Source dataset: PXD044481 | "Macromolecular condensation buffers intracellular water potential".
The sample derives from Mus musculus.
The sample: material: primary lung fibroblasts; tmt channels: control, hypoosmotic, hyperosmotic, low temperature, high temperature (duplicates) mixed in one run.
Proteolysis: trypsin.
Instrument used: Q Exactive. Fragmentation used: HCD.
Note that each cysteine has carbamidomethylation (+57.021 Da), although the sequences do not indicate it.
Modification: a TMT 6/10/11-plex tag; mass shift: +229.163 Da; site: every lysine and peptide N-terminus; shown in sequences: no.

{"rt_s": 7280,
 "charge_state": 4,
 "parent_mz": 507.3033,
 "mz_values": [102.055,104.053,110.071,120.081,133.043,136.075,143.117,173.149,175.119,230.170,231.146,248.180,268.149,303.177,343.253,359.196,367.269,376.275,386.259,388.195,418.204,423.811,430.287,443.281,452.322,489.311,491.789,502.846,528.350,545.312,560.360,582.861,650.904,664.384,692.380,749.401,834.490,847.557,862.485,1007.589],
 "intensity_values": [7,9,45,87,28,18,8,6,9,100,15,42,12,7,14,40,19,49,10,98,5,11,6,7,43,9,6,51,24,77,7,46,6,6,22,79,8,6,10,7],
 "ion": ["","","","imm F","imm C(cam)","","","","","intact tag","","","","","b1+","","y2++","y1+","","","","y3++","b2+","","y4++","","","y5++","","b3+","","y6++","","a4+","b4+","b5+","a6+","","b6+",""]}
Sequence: LSDFGLCTGLKK - 99%
PTMs: only the fixed ones; Chemical formula: C83[13C]12H159N18[15N]3O24S; Precursor mass error: -3.0 ppm; Intensity explained: 62%; Backbone bonds with an ion: 11 of 11; Precursor neutral mass: 2025.184 Da; Order taken from the database: none